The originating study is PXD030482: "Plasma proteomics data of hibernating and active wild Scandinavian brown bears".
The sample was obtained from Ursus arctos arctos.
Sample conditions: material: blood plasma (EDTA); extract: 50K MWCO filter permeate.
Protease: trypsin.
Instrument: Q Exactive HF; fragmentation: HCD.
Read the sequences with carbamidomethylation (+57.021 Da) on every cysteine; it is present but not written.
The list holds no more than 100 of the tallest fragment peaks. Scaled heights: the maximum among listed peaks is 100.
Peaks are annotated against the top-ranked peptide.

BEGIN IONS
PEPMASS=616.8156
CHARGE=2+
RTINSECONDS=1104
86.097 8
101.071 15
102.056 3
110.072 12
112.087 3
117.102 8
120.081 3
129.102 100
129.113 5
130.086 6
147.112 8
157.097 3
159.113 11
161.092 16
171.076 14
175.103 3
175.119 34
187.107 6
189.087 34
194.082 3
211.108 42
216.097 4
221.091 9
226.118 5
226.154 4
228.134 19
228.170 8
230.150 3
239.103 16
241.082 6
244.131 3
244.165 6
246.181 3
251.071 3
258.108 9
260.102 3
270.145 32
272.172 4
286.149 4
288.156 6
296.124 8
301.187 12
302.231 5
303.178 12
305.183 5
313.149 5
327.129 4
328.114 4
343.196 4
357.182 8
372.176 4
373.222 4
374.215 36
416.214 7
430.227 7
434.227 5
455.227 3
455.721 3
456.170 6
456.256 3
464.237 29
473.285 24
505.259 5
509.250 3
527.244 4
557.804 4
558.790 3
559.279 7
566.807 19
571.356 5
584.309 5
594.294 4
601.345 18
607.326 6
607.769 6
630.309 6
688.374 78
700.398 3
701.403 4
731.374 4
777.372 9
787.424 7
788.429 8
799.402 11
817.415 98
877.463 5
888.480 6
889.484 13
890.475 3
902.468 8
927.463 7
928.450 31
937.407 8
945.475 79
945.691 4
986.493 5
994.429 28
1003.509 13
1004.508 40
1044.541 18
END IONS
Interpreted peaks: y1 175.119 | y2 303.178 | y3 374.215 | y4 473.285 | y5 601.345 | y6 688.374 | y7 817.415 | y8 945.475 | y9 1044.541 | b2 189.087 | b3 288.156 | b4 416.214 | y2-NH3 286.149 | y4-NH3 456.256 | y7-H2O 799.402 | y8-H2O 927.463 | y8-NH3 928.450 | y8-H2O(2+) 464.237 | b2-H2O 171.076 | b3-H2O 270.145 | b5-H2O 527.244 | a2 161.092 | internal-SV-CO 159.113 | internal-SV 187.107 | internal-SQ 216.097 | internal-VQ 228.134 | internal-QE 258.108 | immonium Q 101.071 | immonium E 102.056 | immonium R-NH3 112.087 | immonium R 129.113
Interpretation: TSVQESQVAQR
How sure: firm
Modifications: none; Theoretical neutral mass: 1231.6157 Da; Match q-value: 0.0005; Source protein: Apolipoprotein C-III (APOC3, A0A452S109); Position in protein: 48-58; Measured neutral mass: 1231.617 Da